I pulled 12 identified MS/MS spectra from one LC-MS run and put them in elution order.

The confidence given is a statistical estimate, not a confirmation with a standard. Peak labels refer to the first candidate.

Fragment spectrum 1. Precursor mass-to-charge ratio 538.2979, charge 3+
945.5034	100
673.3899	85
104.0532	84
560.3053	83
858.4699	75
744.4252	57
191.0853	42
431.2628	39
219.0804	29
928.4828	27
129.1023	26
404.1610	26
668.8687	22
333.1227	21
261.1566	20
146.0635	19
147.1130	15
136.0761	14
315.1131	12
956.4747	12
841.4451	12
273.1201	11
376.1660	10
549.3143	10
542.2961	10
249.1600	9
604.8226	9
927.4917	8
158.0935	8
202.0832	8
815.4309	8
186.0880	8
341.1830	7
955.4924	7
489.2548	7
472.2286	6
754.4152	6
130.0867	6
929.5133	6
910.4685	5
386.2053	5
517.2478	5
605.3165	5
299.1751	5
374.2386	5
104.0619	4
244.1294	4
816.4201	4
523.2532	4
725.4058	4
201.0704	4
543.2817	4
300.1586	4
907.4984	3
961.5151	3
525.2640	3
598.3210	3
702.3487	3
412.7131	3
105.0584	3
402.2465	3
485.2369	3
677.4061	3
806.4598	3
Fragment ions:
402.2465,y3 +LNR
549.3143,y4 +F
677.4061,y5 +K
806.4598,y6 +E
907.4984,y7 +T
604.8226,y10^2 +AET
668.8687,y11^2 +K
725.4058,y12^2 +L
158.0935,y1-NH3
249.1600,a2
136.0761,imm(Y)
Leading candidate: YLKAETTEKFLNR (prob. 0.90)
Elemental formula: C73H117N19O22 | Explained intensity: 8%
Likely interfering peptide: MSNAIEGLNK (2+, m/z 538.77): y1 147.1130, b2 219.0804, y2 261.1566, b3 333.1227, y3 374.2386, b4 404.1610, y4 431.2628, b5 517.2478, y5 560.3053, y6 673.3899, y7 744.4252, y8 858.4699, y9 945.5034

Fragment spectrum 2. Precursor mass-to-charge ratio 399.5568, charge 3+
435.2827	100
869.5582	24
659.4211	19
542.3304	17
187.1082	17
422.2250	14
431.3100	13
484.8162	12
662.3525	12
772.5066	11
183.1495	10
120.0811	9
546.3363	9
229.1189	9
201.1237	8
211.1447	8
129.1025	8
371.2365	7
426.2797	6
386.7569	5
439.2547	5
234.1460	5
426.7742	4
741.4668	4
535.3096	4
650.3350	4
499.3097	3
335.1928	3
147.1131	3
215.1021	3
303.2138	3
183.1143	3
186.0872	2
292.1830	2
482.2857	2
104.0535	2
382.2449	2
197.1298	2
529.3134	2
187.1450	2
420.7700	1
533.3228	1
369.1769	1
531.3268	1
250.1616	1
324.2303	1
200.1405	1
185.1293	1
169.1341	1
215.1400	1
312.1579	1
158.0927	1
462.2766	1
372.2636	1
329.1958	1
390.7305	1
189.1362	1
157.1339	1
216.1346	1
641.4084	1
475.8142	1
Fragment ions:
147.1131,y1 +K
234.1460,y2 +S
335.1928,y3 +T
422.2250,y4 +S
535.3096,y5 +I
650.3350,y6 +D
662.3525,b6
129.1025,y1-H2O
216.1346,y2-H2O
382.2449,b4-H2O
529.3134,b5-H2O
120.0811,imm(F)
Leading candidate: KIGTFDISTSK (prob. 0.90)
Elemental formula: C53H89N13O18 | Explained intensity: 17%
Likely interfering peptide: IDVPLIDKRK (3+, m/z 399.58): b2 229.1189, y2 303.2138, y3 431.3100, y4 546.3363, y5 659.4211, y6 772.5066, y7 869.5582

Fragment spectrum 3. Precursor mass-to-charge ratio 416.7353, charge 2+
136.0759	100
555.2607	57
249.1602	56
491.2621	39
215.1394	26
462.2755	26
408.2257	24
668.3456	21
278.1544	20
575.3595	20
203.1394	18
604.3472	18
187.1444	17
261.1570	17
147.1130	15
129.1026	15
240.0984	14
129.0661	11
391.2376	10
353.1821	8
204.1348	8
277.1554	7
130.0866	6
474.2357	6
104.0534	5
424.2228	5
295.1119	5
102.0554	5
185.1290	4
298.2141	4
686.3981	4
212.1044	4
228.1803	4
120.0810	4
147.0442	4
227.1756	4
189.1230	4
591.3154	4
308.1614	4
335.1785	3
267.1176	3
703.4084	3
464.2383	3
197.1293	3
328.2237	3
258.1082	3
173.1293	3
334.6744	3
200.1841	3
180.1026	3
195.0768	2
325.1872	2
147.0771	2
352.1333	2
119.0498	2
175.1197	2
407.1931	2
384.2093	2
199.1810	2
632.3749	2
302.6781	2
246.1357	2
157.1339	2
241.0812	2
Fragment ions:
147.1130,y1 +K
278.1544,y2 +M
391.2376,y3 +L
462.2755,y4 +A
575.3595,y5 +I
258.1082,b2 +EQ
129.1026,y1-H2O
130.0866,y1-NH3
686.3981,y6-NH3
240.0984,b2-H2O
241.0812,b2-NH3
353.1821,b3-H2O
424.2228,b4-H2O
668.3456,b6-H2O
102.0554,a1
298.2141,internal-IAL
104.0534,imm(M)
Leading candidate: EQIALMK (prob. 0.99)
Elemental formula: C36H65N9O11S | Explained intensity: 27%

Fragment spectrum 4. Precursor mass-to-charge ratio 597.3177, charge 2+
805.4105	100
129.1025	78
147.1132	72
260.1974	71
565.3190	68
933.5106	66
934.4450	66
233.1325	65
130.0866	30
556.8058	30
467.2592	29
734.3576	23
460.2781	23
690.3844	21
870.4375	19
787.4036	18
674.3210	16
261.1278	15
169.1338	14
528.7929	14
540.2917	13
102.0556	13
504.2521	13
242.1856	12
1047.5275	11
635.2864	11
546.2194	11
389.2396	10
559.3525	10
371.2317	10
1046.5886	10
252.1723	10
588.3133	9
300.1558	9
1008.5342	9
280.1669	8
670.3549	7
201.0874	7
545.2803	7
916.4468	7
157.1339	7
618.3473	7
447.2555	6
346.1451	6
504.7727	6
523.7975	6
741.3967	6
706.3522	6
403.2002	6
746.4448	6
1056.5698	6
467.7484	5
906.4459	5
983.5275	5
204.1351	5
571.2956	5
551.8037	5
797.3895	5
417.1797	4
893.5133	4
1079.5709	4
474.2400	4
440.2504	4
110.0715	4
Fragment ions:
147.1132,y1 +K
260.1974,y2 +I
389.2396,y3 +E
460.2781,y4 +A
559.3525,y5 +V
690.3844,y6 +M
933.5106,y8 +KD
467.2592,y8^2
1046.5886,y9 +L
523.7975,y9^2
261.1278,b2 +M(+15.99)L
504.2521,b4 +KD
635.2864,b5 +M
734.3576,b6 +V
805.4105,b7 +A
403.2002,b7^2
934.4450,b8 +E
1047.5275,b9 +I
129.1025,y1-H2O
130.0866,y1-NH3
242.1856,y2-H2O
371.2317,y3-H2O
787.4036,y7-H2O
440.2504,b4-CH4SO
571.2956,b5-CH4SO
741.3967,b7-CH4SO
870.4375,b8-CH4SO
983.5275,b9-CH4SO
233.1325,a2
906.4459,a8
565.3190,precursor-CH4SO^2
588.3133,precursor-H2O^2
201.0874,internal-AE
300.1558,internal-VAE
346.1451,internal-DMV
417.1797,internal-DMVA
474.2400,internal-KDMV
102.0556,imm(E)
Leading candidate: M(+15.99)LKDMVAEIK (prob. 0.99)
Elemental formula: C51H92N12O16S2 | Explained intensity: 81%

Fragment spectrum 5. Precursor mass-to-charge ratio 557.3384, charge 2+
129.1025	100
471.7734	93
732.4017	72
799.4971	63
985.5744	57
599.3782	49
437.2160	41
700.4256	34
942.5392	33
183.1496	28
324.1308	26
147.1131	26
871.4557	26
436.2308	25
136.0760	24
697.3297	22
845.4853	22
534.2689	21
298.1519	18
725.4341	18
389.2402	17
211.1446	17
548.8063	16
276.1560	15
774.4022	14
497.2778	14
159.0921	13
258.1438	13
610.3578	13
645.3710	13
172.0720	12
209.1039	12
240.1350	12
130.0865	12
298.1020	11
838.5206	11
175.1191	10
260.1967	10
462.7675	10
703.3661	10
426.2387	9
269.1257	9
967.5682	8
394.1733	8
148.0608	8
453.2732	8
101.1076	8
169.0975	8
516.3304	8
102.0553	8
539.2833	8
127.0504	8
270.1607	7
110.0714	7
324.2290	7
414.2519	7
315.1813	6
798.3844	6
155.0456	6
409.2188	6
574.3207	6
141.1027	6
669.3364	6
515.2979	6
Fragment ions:
147.1131,y1 +K
276.1560,y2 +E
389.2402,y3 +I
599.3782,y5 +PI
700.4256,y6 +T
799.4971,y7 +V
985.5744,y8 +W
315.1813,b2 +KW
414.2519,b3 +V
515.2979,b4 +T
725.4341,b6 +PI
838.5206,b7 +I
967.5682,b8 +E
129.1025,y1-H2O
130.0865,y1-NH3
258.1438,y2-H2O
298.1519,b2-NH3
101.1076,a1
324.2290,internal-PII
453.2732,internal-PIIE
102.0553,imm(E)
159.0921,imm(W)
Leading candidate: KWVTPIIEK (prob. 0.99)
Elemental formula: C54H88N12O13 | Explained intensity: 41%
Likely interfering peptide: AHDLPYTPAEKALNE (3+, m/z 556.95): y1 148.0608, b2 209.1039, b3 324.1308, b4 437.2160, b5 534.2689, y5 574.3207, b6 697.3297, y6 703.3661, y7 774.4022, b7 798.3844, y8 871.4557

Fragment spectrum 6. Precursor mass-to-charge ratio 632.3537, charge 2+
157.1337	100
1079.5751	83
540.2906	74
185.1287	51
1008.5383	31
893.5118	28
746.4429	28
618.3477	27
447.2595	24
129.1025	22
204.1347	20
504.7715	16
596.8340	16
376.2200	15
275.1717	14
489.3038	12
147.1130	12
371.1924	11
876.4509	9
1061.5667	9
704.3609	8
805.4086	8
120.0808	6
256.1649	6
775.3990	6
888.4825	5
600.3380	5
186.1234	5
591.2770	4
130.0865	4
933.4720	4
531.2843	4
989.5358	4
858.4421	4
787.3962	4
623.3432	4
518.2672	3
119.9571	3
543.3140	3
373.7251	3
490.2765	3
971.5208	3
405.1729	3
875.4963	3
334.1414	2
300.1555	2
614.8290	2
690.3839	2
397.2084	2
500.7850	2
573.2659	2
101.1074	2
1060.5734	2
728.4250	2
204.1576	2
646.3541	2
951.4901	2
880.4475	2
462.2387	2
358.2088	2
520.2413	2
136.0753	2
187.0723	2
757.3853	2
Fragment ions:
147.1130,y1 +K
204.1347,y2 +G
275.1717,y3 +A
376.2200,y4 +T
489.3038,y5 +L
618.3477,y6 +E
746.4429,y7 +K
373.7251,y7^2
893.5118,y8 +F
447.2595,y8^2
1008.5383,y9 +D
504.7715,y9^2
1079.5751,y10 +A
540.2906,y10^2
596.8340,y11^2 +I
185.1287,b2 +AI
256.1649,b3 +A
371.1924,b4 +D
518.2672,b5 +F
646.3541,b6 +K
775.3990,b7 +E
888.4825,b8 +L
989.5358,b9 +T
1060.5734,b10 +A
129.1025,y1-H2O
130.0865,y1-NH3
186.1234,y2-H2O
358.2088,y4-H2O
600.3380,y6-H2O
728.4250,y7-H2O
875.4963,y8-H2O
1061.5667,y10-H2O
531.2843,y10-H2O^2
757.3853,b7-H2O
971.5208,b9-H2O
157.1337,a2
623.3432,precursor-H2O^2
187.0723,internal-AD
300.1555,internal-IAD
334.1414,internal-ADF
462.2387,internal-ADFK
520.2413,internal-DFKE
101.1074,imm(K)
120.0808,imm(F)
Leading candidate: AIADFKELTAGK (prob. 0.99)
Elemental formula: C57H94N14O18 | Explained intensity: 90%

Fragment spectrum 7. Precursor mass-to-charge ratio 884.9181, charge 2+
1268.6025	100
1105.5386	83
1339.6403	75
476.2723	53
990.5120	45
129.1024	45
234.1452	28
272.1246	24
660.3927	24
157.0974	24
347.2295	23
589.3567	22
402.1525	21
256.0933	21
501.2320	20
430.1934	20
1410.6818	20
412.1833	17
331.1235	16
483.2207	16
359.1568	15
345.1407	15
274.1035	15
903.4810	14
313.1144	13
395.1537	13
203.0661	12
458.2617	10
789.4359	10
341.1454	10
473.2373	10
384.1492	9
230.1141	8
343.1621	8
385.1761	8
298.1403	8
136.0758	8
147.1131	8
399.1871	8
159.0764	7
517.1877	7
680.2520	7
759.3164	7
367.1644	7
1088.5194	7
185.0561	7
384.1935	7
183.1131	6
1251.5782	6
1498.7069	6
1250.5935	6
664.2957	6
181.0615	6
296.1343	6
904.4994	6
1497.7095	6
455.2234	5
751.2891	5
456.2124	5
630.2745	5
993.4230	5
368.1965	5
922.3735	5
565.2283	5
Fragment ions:
147.1131,y1 +K
234.1452,y2 +S
347.2295,y3 +L
476.2723,y4 +E
589.3567,y5 +I
660.3927,y6 +A
789.4359,y7 +E
903.4810,y8 +N
990.5120,y9 +S
1105.5386,y10 +D
1268.6025,y11 +Y
1339.6403,y12 +A
1410.6818,y13 +A
1497.7095,y14 +S
157.0974,b2 +GV
272.1246,b3 +D
359.1568,b4 +S
430.1934,b5 +A
501.2320,b6 +A
664.2957,b7 +Y
458.2617,y4-H2O
1088.5194,y10-NH3
1250.5935,y11-H2O
1251.5782,y11-NH3
341.1454,b4-H2O
412.1833,b5-H2O
483.2207,b6-H2O
129.1024,a2
473.2373,a6
159.0764,internal-SA
185.0561,internal-DS-H2O
203.0661,internal-DS
230.1141,internal-SAA
256.0933,internal-DSA-H2O
274.1035,internal-DSA
313.1144,internal-SNE-H2O
331.1235,internal-SNE
345.1407,internal-DSAA
136.0758,imm(Y)
1498.7069,y14 iso1
Leading candidate: GVDSAAYDSNEAIELSK (prob. 0.99)
Elemental formula: C74H117N19O31 | Explained intensity: 83%

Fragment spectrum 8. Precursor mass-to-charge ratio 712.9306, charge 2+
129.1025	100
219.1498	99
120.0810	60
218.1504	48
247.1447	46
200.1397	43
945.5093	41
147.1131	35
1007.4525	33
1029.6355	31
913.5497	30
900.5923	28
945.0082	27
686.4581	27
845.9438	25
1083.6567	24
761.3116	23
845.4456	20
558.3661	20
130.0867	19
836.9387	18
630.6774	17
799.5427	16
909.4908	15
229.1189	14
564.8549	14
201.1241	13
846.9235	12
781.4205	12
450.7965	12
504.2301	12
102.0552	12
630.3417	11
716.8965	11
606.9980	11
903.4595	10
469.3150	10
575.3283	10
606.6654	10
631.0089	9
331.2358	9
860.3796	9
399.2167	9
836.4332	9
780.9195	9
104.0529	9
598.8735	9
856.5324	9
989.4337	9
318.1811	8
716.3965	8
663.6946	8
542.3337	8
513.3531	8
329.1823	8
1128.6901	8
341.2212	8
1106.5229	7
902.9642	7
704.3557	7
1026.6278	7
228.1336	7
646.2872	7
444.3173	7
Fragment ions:
513.3531,y4
856.5324,y7 +TLE
913.5497,y8 +G
1026.6278,y9 +L
1083.6567,y10 +G
542.3337,y10^2
598.8735,y11^2 +I
229.1189,b2 +DL
201.1241,a2
102.0552,imm(E)
Leading candidate: DLIGLGTLEPIKR (prob. 0.90)
Elemental formula: C64H113N17O19 | Explained intensity: 11%
Likely interfering peptide: FVAKEEGMDVETLKNLIAK (3+, m/z 712.39): y1 147.1131, y2 218.1504, b2 247.1447, b3 318.1811, y3 331.2358, y4 444.3173, y5 558.3661, y6 686.4581, y7 799.5427, y8 900.5923, b9 1007.4525, y9 1029.6355, b10 1106.5229

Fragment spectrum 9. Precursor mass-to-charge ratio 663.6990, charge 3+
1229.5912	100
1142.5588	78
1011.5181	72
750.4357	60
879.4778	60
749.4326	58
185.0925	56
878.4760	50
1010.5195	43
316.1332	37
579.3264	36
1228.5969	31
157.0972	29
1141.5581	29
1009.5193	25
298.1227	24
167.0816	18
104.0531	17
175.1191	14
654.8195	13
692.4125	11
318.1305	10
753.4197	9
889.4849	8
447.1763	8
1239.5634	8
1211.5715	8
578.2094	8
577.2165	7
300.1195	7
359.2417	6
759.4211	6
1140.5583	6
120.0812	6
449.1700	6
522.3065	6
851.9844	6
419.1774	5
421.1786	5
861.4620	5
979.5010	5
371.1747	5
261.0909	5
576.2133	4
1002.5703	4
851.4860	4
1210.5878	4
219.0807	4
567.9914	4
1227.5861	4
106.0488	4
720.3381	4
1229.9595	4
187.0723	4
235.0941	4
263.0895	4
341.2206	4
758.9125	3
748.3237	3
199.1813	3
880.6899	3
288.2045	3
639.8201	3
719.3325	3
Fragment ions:
889.4849,y8
1002.5703,y9 +I
753.4197,y14^2
851.4860,y16^2 +PV
567.9914,y16^3
187.0723,b2 +EG
120.0812,imm(F)
851.9844,y16^2 iso1
Leading candidate: EGTPVGSIFVIGDSDRVLK (prob. 0.90)
Elemental formula: C88H145N23O29 | Explained intensity: 4%

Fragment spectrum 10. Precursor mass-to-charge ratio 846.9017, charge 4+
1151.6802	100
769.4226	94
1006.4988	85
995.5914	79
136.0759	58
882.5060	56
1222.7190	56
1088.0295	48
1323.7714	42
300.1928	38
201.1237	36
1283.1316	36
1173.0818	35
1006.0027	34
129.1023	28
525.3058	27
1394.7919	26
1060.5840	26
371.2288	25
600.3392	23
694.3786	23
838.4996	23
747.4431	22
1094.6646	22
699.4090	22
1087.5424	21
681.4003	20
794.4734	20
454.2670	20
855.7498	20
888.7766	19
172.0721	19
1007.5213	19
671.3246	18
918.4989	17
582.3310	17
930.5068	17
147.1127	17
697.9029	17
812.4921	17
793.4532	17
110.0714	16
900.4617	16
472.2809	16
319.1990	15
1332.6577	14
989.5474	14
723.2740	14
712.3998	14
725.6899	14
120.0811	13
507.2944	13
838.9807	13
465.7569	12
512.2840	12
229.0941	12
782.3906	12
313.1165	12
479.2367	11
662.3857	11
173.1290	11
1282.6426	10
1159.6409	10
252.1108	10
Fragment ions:
147.1127,y1 +K
319.1990,y3 +AT
694.3786,y6 +FLD
793.4532,y7 +V
930.5068,y8 +H
465.7569,y8^2
1006.0027,y17^2
1087.5424,y18^2 +Y
1282.6426,y22^2
172.0721,b2 +GN
229.0941,b3 +G
129.1023,y1-H2O
110.0714,imm(H)
120.0811,imm(F)
136.0759,imm(Y)
Leading candidate: GNGEGSGYVGYGIYPDYKDDYAIHVFLDATK (prob. 0.90)
Elemental formula: C155H218N36O50 | Explained intensity: 19%
Likely interfering peptide: SLVATAGVLLGTVEHVK (2+, m/z 847.50): b2 201.1237, b3 300.1928, b4 371.2288, b5 472.2809, y4 512.2840, b7 600.3392, b8 699.4090, y6 712.3998, y7 769.4226, b9 812.4921, y8 882.5060, y9 995.5914, y10 1094.6646, y11 1151.6802, y12 1222.7190, y13 1323.7714

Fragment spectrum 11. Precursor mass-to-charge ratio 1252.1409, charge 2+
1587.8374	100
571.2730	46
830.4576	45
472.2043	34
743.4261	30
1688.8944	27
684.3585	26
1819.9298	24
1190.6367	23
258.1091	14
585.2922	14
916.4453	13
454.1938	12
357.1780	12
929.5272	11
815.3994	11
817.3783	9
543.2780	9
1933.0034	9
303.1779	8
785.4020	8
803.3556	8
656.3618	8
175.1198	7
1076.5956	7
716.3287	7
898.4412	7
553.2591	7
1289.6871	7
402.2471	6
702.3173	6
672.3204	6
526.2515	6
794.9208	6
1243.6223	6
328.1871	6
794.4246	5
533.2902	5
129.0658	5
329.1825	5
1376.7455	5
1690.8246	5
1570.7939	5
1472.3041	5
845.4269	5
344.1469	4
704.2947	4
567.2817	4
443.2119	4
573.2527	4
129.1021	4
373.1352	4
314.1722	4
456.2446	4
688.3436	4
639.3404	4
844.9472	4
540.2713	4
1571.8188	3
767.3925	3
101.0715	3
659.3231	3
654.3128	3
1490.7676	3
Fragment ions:
175.1198,y1 +R
303.1779,y2 +Q
402.2471,y3 +V
533.2902,y4 +M
743.4261,y6 +PL
830.4576,y7 +S
929.5272,y8 +V
1076.5956,y9 +F
1190.6367,y10 +N
1376.7455,y12 +SV
1490.7676,y13 +N
1587.8374,y14 +P
794.4246,y14^2
1688.8944,y15 +T
844.9472,y15^2
1819.9298,y16 +M
1933.0034,y17 +I
129.0658,b2 +GA
258.1091,b3 +E
357.1780,b4 +V
472.2043,b5 +D
571.2730,b6 +V
684.3585,b7 +I
815.3994,b8 +M
916.4453,b9 +T
1570.7939,y14-NH3
454.1938,b5-H2O
553.2591,b6-H2O
898.4412,b9-H2O
101.0715,a2
329.1825,a4
543.2780,a6
656.3618,a7
1243.6223,precursor-NH3^2
314.1722,internal-VDV
328.1871,internal-DVI
344.1469,internal-EVD
443.2119,internal-EVDV
794.9208,y14^2 iso1
Leading candidate: GAEVDVIMTPNSVNFVSPLMVQR (prob. 0.99)
Elemental formula: C109H179N29O34S2 | Explained intensity: 81%

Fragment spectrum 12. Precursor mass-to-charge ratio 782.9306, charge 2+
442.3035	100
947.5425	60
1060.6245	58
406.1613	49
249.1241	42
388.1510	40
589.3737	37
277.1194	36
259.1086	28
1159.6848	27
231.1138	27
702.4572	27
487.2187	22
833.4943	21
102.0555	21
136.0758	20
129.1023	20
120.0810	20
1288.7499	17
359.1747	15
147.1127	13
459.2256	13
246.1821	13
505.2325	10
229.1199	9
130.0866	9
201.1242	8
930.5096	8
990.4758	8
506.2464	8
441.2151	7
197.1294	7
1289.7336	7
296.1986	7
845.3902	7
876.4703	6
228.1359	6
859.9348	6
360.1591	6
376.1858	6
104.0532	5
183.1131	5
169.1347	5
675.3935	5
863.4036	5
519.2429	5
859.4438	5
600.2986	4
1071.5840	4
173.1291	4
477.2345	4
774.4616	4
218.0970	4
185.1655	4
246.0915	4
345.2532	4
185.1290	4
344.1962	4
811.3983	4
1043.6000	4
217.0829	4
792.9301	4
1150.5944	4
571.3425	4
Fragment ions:
147.1127,y1 +K
246.1821,y2 +V
345.2532,y3 +V
442.3035,y4 +P
589.3737,y5 +F
702.4572,y6 +L
833.4943,y7 +M
947.5425,y8 +N
1060.6245,y9 +L
1159.6848,y10 +V
1288.7499,y11 +E
277.1194,b2 +EF
406.1613,b3 +E
505.2325,b4 +V
863.4036,b7 +LNM
129.1023,y1-H2O
130.0866,y1-NH3
930.5096,y8-NH3
1043.6000,y9-NH3
259.1086,b2-H2O
388.1510,b3-H2O
487.2187,b4-H2O
600.2986,b5-H2O
845.3902,b7-H2O
102.0555,a1
249.1241,a2
477.2345,a4
169.1347,internal-PV-CO
197.1294,internal-PV
201.1242,internal-EV-CO
218.0970,internal-NM-CO
228.1359,internal-LN
229.1199,internal-EV
246.0915,internal-NM
296.1986,internal-PVV
344.1962,internal-FPV
359.1747,internal-LNM
376.1858,internal-FEV
506.2464,internal-NMLF
104.0532,imm(M)
120.0810,imm(F)
Leading candidate: EFEVLNMLFPVVK (prob. 0.99)
Elemental formula: C75H117N15O19S | Explained intensity: 83%

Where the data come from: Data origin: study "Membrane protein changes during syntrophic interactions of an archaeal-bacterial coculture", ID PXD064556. The study's record names Nitratidesulfovibrio vulgaris str. Hildenborough and Methanococcus maripaludis S2. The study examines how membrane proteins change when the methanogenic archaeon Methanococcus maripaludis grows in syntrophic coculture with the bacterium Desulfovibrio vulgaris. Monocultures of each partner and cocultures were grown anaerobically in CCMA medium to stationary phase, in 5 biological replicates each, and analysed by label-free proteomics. Recorded for this sample: treatment: monoculture; material: whole cells; medium: CCMA medium, anaerobic, 37 °C; time: stationary phase. The digesting enzyme was trypsin. Spectra were recorded on Orbitrap Exploris 480 using HCD fragmentation.